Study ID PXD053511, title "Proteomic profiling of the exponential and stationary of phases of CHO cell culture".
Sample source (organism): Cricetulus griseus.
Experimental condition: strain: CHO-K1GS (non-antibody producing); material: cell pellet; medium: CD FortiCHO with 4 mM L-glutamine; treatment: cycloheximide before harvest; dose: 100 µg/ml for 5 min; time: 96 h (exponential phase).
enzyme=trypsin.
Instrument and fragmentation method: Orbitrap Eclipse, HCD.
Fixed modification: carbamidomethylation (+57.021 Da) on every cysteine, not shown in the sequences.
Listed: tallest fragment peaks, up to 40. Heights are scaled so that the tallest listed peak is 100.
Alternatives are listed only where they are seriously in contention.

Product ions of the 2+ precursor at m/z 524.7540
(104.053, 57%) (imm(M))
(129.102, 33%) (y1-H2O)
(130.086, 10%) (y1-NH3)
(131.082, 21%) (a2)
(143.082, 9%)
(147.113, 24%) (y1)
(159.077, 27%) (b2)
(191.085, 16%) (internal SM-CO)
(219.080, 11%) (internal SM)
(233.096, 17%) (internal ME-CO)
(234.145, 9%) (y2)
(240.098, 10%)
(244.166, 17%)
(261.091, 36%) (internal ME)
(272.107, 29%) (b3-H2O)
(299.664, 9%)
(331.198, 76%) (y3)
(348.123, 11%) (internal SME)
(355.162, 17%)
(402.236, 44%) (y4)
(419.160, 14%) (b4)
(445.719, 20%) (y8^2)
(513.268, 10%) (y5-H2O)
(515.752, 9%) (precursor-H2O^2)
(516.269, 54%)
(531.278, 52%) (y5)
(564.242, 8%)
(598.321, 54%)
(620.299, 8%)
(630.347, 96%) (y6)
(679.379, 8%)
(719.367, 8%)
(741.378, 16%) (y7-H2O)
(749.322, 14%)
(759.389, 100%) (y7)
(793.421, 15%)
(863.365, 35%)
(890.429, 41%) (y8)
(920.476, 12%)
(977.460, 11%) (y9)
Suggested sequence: ASMEVEAPSK
Chance of being right: 99%
Modifications: none
Molecular formula: C43H73N11O17S
Precursor error: +2.7 ppm
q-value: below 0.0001
Stretches of unproven order: none